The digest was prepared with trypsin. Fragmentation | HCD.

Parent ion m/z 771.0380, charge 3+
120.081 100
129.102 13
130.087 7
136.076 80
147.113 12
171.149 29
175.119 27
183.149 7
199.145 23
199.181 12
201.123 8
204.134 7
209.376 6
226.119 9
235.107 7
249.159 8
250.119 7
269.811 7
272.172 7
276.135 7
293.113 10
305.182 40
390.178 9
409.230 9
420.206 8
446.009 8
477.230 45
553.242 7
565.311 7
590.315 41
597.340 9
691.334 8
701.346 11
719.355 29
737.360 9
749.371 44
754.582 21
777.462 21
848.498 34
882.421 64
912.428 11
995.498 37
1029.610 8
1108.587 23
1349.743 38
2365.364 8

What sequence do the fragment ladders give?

Precursor: m/z 771.0380; charge: 3+; neutral mass: 2310.092 Da.

y ions, from the C-terminus, starting at water plus a proton (19.018):
y1 147.113: +128.095 = K
y2 204.134: +57.021 = G
y3 305.182: +101.048 = T
y4 420.206: +115.024 = D
y5 477.230: +57.024 = G
y6 590.315: +113.085 = L/I
y7 719.355: +129.040 = E
y8 882.421: +163.066 = Y
y9 995.498: +113.077 = L/I
y10 1108.587: +113.089 = L/I
Beyond the last y ion, up to the whole peptide (MH+): 1202.51 = residues left unassigned

Reading the b ions from the N-terminus, with a proton (1.007) as the start:
b2 276.135: +275.128 = perhaps F + Q, or K + M(+15.99) (order unknown)
b3 390.178: +114.043 = N
b4 553.242: +163.064 = Y
b6 737.360: +184.118 = perhaps A + L/I (order unknown)

Given the precursor mass, the b ion at 737.360 and the y ion at 1108.587 break bonds that are 466.16 apart: residues left unassigned

Putting the steps together: <275.128>NY<184.118><466.16>LLYELGDTGK. This is not a full sequence. Any L could be I.

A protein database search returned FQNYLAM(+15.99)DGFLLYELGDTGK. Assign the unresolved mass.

275.128 = FQ (calculated 275.127)
184.118 = LA (calculated 184.121)
466.16 = M(+15.99)DGF (calculated 466.152)
Calculated mass 2310.088 Da; observed 2310.092 Da.

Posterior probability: 99%
Fragment matches: 147.113 y1; 204.134 y2; 305.182 y3; 420.206 y4; 477.230 y5; 590.315 y6; 719.355 y7; 882.421 y8; 995.498 y9; 1108.587 y10; 276.135 b2; 390.178 b3; 553.242 b4; 737.360 b6; 129.102 y1-H2O; 130.087 y1-NH3; 701.346 y7-H2O; 293.113 int(YE); 120.081 imm(F); 136.076 imm(Y)